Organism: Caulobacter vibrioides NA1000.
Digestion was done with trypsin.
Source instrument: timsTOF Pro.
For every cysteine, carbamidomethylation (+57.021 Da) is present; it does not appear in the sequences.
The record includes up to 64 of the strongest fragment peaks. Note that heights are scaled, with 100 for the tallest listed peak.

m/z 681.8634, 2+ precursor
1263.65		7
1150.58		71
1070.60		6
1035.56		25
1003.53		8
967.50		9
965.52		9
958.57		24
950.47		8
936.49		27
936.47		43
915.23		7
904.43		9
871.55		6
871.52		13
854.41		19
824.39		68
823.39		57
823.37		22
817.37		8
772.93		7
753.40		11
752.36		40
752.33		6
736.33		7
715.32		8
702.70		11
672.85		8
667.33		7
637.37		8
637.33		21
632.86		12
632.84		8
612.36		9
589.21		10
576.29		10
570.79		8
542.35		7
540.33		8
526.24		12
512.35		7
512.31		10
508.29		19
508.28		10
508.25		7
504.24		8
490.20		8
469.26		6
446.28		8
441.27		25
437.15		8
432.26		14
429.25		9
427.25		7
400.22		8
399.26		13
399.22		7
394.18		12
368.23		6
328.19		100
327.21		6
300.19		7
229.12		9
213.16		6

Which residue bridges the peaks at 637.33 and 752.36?
Gap: 115.03 | Match: aspartate (D) | Residue mass: 115.03

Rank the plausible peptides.
VLDVLADEGYIR
Chance of being right: 0.99
Other candidates: none in contention

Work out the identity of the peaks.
{"213.16": "b2", "300.19": "a3", "328.19": "b3", "399.26": "a4", "427.25": "b4", "441.27": "internal LDVL", "508.29": "y4", "540.33": "b5", "637.33": "y5", "672.85": "precursor-H2O++", "752.36": "y6", "823.39": "y7", "936.47": "y8", "1035.56": "y9", "1150.58": "y10", "1263.65": "y11"}

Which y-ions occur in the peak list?
y4, y5, y6, y7, y8, y9, y10 and y11.

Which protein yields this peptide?
Small ribosomal subunit protein uS8 (rpsH, B8H4E8), residues 36 to 47.